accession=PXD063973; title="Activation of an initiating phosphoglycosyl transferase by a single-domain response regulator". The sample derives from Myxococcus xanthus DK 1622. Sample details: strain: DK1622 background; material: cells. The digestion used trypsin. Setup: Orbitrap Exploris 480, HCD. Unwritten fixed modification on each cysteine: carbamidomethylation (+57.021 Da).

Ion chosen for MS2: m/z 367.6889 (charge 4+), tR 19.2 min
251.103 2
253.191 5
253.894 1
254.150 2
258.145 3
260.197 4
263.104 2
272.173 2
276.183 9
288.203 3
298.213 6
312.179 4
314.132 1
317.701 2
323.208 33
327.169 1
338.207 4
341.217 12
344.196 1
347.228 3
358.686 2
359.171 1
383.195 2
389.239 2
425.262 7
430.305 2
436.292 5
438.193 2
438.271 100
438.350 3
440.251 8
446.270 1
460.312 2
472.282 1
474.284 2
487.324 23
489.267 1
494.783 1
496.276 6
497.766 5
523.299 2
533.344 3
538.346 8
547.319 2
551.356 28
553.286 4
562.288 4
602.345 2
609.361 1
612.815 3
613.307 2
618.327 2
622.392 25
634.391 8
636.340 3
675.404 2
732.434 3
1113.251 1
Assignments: 312.18 y_2; 425.26 y_3; 538.35 y_4; 675.40 y_5; 338.21 y_5(2+); 732.43 y_6; 440.25 y_7(2+); 497.77 y_8(2+); 562.29 y_9(2+); 612.82 y_10(2+); 553.29 y_9-18(2+); 327.17 b_4-18
Leading candidate: TAATEDFGHILHR - 0.90
PTMs: none
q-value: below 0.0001
From protein: Oxygen-dependent FAD-linked oxidoreductase (MXAN_6144, Q1CZ98)
Taxon: Myxococcus xanthus
Residues whose order the peaks leave open: T1-A3, H12-R13